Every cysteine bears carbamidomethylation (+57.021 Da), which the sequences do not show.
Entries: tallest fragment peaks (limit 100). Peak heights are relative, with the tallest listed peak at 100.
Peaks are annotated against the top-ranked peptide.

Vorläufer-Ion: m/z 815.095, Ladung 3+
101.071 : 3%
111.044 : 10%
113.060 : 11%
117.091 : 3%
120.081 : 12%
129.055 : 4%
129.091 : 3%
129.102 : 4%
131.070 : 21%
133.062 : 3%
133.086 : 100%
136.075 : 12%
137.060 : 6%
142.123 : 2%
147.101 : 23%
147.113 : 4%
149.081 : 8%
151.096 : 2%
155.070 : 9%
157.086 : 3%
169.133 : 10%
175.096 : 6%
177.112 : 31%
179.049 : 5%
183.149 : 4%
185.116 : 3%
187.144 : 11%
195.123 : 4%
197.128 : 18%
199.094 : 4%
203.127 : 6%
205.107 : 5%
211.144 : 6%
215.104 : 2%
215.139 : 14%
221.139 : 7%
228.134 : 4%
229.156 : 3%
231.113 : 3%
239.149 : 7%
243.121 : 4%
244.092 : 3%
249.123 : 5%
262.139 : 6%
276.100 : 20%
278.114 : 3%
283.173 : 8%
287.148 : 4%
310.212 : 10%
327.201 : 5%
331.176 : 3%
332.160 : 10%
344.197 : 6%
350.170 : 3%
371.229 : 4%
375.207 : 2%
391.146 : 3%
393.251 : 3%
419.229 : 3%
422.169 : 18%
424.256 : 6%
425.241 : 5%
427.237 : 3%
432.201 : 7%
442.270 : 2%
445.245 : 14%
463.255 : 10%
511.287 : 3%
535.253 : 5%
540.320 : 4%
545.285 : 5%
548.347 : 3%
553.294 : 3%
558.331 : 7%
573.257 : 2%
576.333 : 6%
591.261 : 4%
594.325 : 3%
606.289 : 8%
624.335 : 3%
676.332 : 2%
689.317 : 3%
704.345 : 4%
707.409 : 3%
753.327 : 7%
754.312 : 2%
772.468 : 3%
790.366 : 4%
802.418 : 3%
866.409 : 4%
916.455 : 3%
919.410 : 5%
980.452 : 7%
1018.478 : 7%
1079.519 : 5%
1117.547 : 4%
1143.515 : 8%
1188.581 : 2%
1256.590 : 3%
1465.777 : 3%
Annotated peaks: 147.113 is y1 +K; 262.139 is y2 +D; 422.169 is y3 +C; 535.253 is y4 +I; 606.289 is y5 +A; 753.327 is y6 +M(+15.99); 866.409 is y7 +L; 980.452 is y8 +N; 1143.515 is y9 +Y; 1256.590 is y10 +L; 215.139 is b2 +IT; 463.255 is b4 +FT; 576.333 is b5 +L; 129.102 is y1-H2O; 916.455 is y8-CH4SO; 1079.519 is y9-CH4SO; 197.128 is b2-H2O; 344.197 is b3-H2O; 445.245 is b4-H2O; 558.331 is b5-H2O; 187.144 is a2; 548.347 is a5; 310.212 is internal LPV; 327.201 is internal VIN; 332.160 is internal TFT-H2O; 350.170 is internal TFT; 424.256 is internal PVIN; 511.287 is internal PVINS; 120.081 is imm. F; 136.075 is imm. Y
Candidates: {"ITFTLPVINSTLYNLM(+15.99)AICDK": 0.99}
Elemental formula: C110H179N25O33S2
Cleavages seen: 13 of 20
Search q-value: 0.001

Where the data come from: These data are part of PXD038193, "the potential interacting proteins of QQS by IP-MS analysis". Taxonomy: Arabidopsis thaliana. Sample conditions: material: anthers; time: flower stage 12-15; genotype: wild type; extract: anti-FLAG immunoprecipitation. Digestion enzyme: trypsin. Spectra were acquired by HCD fragmentation; the instrument was LTQ.